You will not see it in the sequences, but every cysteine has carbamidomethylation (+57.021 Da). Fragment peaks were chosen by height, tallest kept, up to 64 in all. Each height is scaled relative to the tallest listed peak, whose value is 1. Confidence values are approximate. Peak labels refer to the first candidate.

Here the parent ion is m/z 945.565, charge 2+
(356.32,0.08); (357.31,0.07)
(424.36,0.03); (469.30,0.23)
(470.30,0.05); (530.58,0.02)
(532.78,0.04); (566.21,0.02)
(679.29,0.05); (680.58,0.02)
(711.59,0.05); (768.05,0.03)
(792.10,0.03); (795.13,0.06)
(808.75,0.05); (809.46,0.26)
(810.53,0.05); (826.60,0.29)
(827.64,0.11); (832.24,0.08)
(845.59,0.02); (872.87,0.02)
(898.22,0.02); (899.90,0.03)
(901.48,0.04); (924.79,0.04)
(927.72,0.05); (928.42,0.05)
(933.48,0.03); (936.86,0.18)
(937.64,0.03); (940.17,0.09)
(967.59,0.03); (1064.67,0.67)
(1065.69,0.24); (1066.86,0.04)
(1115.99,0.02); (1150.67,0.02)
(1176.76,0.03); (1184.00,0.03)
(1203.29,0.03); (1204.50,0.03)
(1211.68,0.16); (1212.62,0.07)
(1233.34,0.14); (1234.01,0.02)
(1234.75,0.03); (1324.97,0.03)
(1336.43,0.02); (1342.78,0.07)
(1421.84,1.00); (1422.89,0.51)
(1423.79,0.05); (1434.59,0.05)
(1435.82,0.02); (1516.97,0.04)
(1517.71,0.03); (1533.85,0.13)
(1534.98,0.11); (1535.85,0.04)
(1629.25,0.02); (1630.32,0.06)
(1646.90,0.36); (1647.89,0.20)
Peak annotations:
967.59: y9
1064.67: y10 +P
532.78: y10++
1211.68: y11 +F
1421.84: y13 +PL
711.59: y13++
1534.98: y14 +L
768.05: y14++
832.24: y15++ +Q
356.32: b3 +LNQ
469.30: b4 +L
566.21: b5 +P
679.29: b6 +L
826.60: b7 +F
1150.67: b10 +PQV
1533.85: b14
1646.90: b15 +L
809.46: b7-NH3
936.86: precursor-H2O++
470.30: b4 M+1
810.53: b7-NH3 M+1
827.64: b7 M+1
1065.69: y10 M+1
1212.62: y11 M+1
1422.89: y13 M+1
1535.85: y14 M+1
1647.89: b15 M+1
Candidates: {"LNQLPLFPQVANVVLPK": 0.99}
Chemical formula: C90H148N22O22 | Cleavages seen: 10 of 16 | Order not shown by the fragments: L1-N2, Q9-V10, A11-V14, P16-K17

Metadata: Recorded for this sample: organism: Glycine max (soybean). Peptides were generated by digestion with trypsin. Instrument of acquisition: LTQ Orbitrap. Fragment m/z values are accurate only to about 0.5.